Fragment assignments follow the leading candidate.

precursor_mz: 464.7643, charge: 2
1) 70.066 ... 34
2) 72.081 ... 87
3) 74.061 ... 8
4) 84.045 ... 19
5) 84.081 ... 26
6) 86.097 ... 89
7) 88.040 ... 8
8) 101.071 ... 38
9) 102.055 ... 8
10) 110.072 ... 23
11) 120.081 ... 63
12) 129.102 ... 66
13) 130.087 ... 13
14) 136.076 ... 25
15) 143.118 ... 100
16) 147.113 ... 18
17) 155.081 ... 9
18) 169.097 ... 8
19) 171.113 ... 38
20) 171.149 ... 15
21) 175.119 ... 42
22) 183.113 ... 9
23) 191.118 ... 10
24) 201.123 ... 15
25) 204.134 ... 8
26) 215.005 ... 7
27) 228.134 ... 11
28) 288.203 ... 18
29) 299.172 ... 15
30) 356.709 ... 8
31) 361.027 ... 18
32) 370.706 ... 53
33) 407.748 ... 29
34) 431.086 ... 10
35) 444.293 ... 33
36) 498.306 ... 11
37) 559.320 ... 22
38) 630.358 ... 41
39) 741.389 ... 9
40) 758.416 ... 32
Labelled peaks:
ion	m/z
y1 +R	175.119
y2 +L	288.203
y4 +GV	444.293
y5 +D	559.320
y6 +A	630.358
y7 +Q	758.416
b2 +AV	171.113
b3 +Q	299.172
y7-17	741.389
y7-18(2+)	370.706
a2	143.118
internal-VQ	228.134
immonium V	72.081
immonium Q-17	84.045
immonium L/I	86.097
immonium D	88.040
immonium Q	101.071
Interpretation: AVQADGVLR (confidence 0.99)
Mods: none
Monoisotopic mass: 927.5138 Da
Error: +0.3 ppm
Share of listed intensity explained: 60%
Bond coverage: 6 of 8
Organism: Ectocarpus siliculosus
Measured neutral mass: 927.514 Da

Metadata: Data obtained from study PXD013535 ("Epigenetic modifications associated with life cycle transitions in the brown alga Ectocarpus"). Biological source: Ectocarpus siliculosus. Sample conditions: strain: Ec32; material: histones from isolated nuclei; extract: acid-extracted histones, SDS-PAGE gel band, protease digest. Proteolysis: trypsin. Spectra were acquired by HCD fragmentation; the instrument was Q Exactive HF-X.